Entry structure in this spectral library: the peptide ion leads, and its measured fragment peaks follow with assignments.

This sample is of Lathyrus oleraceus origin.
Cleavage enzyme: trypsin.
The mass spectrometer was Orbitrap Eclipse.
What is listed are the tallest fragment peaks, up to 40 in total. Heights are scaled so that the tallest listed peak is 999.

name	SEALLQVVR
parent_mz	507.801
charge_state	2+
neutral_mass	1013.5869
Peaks
Peak: 84.044 / 39 = immonium E-H2O
Peak: 84.081 / 54
Peak: 86.096 / 155 = immonium L/I
Peak: 120.081 / 187
Peak: 126.055 / 118
Peak: 129.102 / 84
Peak: 130.086 / 31
Peak: 136.076 / 53
Peak: 143.118 / 33
Peak: 147.113 / 44
Peak: 154.050 / 75
Peak: 157.133 / 79 = internal AL-CO
Peak: 171.076 / 124
Peak: 175.119 / 204 = y1+
Peak: 185.129 / 35 = internal AL
Peak: 189.087 / 565 = a2+
Peak: 217.082 / 626 = b2+
Peak: 221.129 / 108
Peak: 242.151 / 50 = internal LQ
Peak: 257.161 / 36 = y2-NH3+
Peak: 270.109 / 47 = b3-H2O+
Peak: 274.188 / 97 = y2+
Peak: 288.119 / 500 = b3+
Peak: 307.703 / 37 = y5++
Peak: 341.219 / 35 = internal LQV
Peak: 373.208 / 39 = a4+
Peak: 373.257 / 141 = y3+
Peak: 385.255 / 31
Peak: 401.204 / 70 = b4+
Peak: 472.258 / 97
Peak: 478.276 / 34
Peak: 483.302 / 37 = y4-H2O+
Peak: 484.288 / 42 = y4-NH3+
Peak: 501.315 / 488 = y4+
Peak: 597.371 / 31 = y5-NH3+
Peak: 614.398 / 859 = y5+
Peak: 628.385 / 35
Peak: 727.483 / 447 = y6+
Peak: 766.445 / 71
Peak: 798.520 / 999 = y7+
Confidence: firm, 99%